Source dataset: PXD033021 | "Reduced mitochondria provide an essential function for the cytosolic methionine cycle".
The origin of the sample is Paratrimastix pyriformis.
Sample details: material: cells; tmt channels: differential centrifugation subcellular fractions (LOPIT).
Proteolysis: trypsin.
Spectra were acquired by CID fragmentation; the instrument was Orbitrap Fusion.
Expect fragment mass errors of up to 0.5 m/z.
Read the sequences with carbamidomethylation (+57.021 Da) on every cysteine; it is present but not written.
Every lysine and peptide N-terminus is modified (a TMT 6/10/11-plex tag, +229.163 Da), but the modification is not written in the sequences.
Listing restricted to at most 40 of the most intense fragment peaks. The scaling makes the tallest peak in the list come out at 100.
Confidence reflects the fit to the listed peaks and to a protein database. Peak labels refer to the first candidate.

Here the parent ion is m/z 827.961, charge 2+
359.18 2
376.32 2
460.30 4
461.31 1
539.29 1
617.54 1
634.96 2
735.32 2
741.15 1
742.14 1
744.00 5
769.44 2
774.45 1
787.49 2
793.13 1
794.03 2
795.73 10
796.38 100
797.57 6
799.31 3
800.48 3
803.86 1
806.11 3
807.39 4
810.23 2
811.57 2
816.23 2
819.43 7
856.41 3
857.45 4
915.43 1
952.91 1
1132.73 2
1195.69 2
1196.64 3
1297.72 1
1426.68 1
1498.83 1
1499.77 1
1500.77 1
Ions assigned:
376.32 → y(1)
799.31 → y(4)
1195.69 → y(8)
359.18 → b(1)
460.30 → b(2)
856.41 → b(6)
461.31 → b(2) 13C
Possible sequences:
1) ETPALDIM[+15.9949]YK (confidence 90%)
Modified residues: oxidation on M8
Molecular formula: C69[13C]8H125N13[15N]2O22S
Calculated monoisotopic mass: 1653.9053 Da
Explained intensity: 9%
Bonds covered: 4 of 9
Protein match: UDP-glucose 6-dehydrogenase (PAPYR_48, A0ABQ8UUQ9)
Location: 738-747
Taxon: Paratrimastix pyriformis
Measured neutral mass: 1653.907 Da
Order taken from the database: P3-D6, I7-Y9